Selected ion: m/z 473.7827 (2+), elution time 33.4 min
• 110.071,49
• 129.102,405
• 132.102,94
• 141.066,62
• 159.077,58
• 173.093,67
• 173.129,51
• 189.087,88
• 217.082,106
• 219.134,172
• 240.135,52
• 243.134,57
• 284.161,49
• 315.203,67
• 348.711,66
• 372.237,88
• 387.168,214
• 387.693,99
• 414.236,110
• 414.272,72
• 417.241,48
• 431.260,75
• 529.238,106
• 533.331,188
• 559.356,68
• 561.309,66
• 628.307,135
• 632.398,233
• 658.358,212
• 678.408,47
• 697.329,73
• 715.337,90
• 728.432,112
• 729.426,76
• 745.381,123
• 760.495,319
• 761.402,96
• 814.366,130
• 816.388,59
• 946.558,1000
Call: GEKVSKVSL
Confidence: confident
Mods: none; Formula: C41H75N11O14; Monoisotopic mass: 945.5495 Da; Precursor mass error: +1.4 ppm; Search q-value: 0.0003; Taxon: Homo sapiens; Observed mass: 945.551 Da; Order taken from the database: G1-E2, S5-V7
Interpreted peaks: y1 +L (132.102), y2 +S (219.134), y5 +SKV (533.331), y6 +V (632.398), y7 +K (760.495), b4 (414.236), b7 +SKV (728.432), y7-NH3^2 (372.237), a2 (159.077), precursor (946.558), int KVS (315.203), int VSKV (414.272)

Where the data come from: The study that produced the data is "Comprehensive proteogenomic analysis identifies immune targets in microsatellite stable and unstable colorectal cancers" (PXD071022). Organism: Homo sapiens. The sample: material: primary tumor tissue (large intestine); clinical group: colorectal adenocarcinoma; extract: HLA class I peptides (W6/32 immunoprecipitation). Proteolytic digestion was not part of the sample preparation. Which instrument? Orbitrap Ascend.